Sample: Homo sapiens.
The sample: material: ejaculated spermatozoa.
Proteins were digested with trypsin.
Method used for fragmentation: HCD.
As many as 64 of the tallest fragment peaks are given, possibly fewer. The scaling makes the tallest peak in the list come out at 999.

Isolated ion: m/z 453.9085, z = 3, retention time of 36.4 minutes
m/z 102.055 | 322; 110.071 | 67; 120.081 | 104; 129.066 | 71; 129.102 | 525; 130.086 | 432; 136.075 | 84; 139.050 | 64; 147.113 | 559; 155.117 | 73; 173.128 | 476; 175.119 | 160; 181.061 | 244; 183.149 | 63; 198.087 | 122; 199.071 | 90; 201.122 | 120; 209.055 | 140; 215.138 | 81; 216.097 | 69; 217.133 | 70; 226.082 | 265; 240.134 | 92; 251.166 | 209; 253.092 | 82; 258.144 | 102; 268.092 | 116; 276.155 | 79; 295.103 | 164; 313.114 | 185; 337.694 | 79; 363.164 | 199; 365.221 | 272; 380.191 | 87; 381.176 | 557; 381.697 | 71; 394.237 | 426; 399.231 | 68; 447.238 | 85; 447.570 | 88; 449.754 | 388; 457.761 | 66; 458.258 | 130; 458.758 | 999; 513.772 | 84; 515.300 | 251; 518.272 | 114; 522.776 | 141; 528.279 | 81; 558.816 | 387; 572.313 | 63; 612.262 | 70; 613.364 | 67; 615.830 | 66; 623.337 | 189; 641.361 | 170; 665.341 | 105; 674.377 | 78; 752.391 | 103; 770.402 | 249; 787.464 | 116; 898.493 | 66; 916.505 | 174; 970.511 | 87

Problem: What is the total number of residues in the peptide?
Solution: Its length is 11 residues.

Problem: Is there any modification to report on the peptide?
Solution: No, none to report.

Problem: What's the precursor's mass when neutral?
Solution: (m/z − 1.00728) × 3 = 1358.704 Da.

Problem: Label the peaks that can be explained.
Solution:
147.113,y(1) +K
276.155,y(2) +E
674.377,y(5) +REL
337.694,y(5)++
787.464,y(6) +L
394.237,y(6)++
916.505,y(7) +E
458.758,y(7)++
515.300,y(8)++ +I
558.816,y(9)++ +S
615.830,y(10)++ +N
129.102,y(1)-H2O
130.086,y(1)-NH3
258.144,y(2)-H2O
898.493,y(7)-H2O
449.754,y(7)-H2O++
226.082,b(2)-H2O
313.114,b(3)-H2O
102.055,a(1)
216.097,a(2)
173.128,SI-CO internal
201.122,SI internal
399.231,ELR internal
528.279,ELRE internal

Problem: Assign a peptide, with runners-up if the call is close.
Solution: ENSIELRELEK
Confidence: almost certain
Alternatives: none